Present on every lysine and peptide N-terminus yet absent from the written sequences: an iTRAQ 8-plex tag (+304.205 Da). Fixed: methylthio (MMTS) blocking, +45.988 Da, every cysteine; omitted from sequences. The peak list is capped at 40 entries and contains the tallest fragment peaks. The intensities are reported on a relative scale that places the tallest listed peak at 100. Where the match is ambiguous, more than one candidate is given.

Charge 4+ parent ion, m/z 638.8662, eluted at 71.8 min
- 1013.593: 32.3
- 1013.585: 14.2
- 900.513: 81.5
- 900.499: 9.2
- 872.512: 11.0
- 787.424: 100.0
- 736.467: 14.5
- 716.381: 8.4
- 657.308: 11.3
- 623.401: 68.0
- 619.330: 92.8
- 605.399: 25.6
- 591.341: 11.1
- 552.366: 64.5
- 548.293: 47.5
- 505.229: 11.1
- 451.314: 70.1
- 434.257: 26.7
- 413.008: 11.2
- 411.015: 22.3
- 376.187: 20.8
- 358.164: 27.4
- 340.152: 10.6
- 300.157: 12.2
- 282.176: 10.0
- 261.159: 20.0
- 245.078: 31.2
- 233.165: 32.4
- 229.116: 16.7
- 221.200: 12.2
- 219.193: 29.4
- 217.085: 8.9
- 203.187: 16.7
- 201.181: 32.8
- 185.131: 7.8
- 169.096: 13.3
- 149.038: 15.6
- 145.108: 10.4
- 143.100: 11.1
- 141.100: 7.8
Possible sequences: {"ENAPAIIFIDEIDAIATK": "99%"}
Mods: only the fixed ones | Monoisotopic mass: 2551.4359 Da | Matched intensity: 74% | Bond coverage: 10 of 17
Labelled peaks: [(141.100, "int. AP-CO"), (169.096, "int. AP"), (229.116, "int. ID"), (233.165, "int. IF-CO"), (245.078, "int. DE"), (261.159, "int. IF"), (300.157, "int. IDA"), (376.187, "int. FID"), (434.257, "b1"), (451.314, "y1"), (505.229, "int. FIDE"), (548.293, "b2"), (552.366, "y2"), (591.341, "a3"), (605.399, "y3-H2O"), (619.330, "b3"), (623.401, "y3"), (716.381, "b4"), (787.424, "b5"), (872.512, "a6"), (900.513, "b6"), (1013.593, "b7")]

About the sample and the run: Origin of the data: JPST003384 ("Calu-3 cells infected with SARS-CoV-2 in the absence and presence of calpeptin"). Derived from Homo sapiens. Proteolysis: trypsin. The instrument used was TripleTOF 5600.